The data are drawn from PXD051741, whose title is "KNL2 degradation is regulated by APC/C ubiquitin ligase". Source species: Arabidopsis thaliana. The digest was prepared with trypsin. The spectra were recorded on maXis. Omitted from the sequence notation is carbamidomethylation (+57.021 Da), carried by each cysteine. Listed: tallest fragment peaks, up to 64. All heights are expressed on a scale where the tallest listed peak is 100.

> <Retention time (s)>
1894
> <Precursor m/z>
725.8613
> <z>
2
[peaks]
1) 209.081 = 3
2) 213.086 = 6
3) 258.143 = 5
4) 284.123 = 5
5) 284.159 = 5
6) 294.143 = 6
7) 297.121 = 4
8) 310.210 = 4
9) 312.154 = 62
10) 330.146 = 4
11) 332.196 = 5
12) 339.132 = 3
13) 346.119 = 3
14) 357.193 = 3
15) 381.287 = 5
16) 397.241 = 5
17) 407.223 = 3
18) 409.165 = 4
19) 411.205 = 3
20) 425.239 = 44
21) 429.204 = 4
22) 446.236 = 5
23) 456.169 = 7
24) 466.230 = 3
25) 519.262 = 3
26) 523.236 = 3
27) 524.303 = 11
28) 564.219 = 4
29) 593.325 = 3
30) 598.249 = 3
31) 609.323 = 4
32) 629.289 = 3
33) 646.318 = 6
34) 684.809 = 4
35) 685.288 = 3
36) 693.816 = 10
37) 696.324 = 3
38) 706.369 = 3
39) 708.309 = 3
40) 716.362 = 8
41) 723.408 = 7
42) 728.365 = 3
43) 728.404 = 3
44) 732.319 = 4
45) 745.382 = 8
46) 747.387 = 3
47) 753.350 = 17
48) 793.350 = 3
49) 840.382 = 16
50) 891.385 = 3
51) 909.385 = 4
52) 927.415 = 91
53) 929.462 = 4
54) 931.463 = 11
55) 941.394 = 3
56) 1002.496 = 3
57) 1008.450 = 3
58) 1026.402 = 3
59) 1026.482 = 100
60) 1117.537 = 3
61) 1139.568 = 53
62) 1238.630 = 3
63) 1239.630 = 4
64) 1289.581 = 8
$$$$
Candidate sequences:
  DPVIVSSGQTYER, 99%
Mods: none | Molecular formula: C62H99N17O23 | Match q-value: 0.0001 | Measured neutral mass: 1449.708 Da | Order taken from the database: D1-P2, Q9-R13
Matched peaks: y9 = 1026.482 | y8 = 927.415 | b3 = 312.154 | y10 = 1139.568 | b4 = 425.239 | y6 = 753.350 | y7 = 840.382 | b5 = 524.303 | b3-H2O = 294.143 | b2 = 213.086 | a4 = 397.241 | a3 = 284.159 | PVI internal = 310.210 | y11 M+1 = 1239.630 | y5 = 696.324 | b4-H2O = 407.223 | y11 = 1238.630 | b6-H2O = 593.325